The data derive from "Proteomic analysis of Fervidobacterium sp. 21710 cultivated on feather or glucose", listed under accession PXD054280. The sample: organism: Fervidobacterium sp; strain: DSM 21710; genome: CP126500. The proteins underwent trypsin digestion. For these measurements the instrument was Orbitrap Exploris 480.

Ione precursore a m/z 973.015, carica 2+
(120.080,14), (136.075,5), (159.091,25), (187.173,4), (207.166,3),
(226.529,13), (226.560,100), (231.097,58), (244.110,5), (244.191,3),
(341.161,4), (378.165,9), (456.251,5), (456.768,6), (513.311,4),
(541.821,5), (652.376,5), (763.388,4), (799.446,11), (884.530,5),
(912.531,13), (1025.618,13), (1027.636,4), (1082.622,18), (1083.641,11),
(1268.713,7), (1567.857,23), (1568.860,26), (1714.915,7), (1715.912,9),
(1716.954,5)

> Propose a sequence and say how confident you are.
RGELPVFILGWLADFPD, probability 99%

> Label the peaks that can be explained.
m/z 120.080: imm(F)
m/z 159.091: imm(W)
m/z 231.097: y_2
m/z 378.165: y_3
m/z 456.251: b_4
m/z 456.768: b_8(2+)
m/z 513.311: b_9(2+)
m/z 541.821: b_10(2+)
m/z 652.376: b_6
m/z 799.446: b_7
m/z 884.530: a_8
m/z 912.531: b_8
m/z 1025.618: b_9
m/z 1082.622: b_10
m/z 1268.713: b_11
m/z 1567.857: b_14
m/z 1568.860: b_14 M+1
m/z 1714.915: b_15
m/z 1715.912: b_15 M+1

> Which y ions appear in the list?
y2 and y3.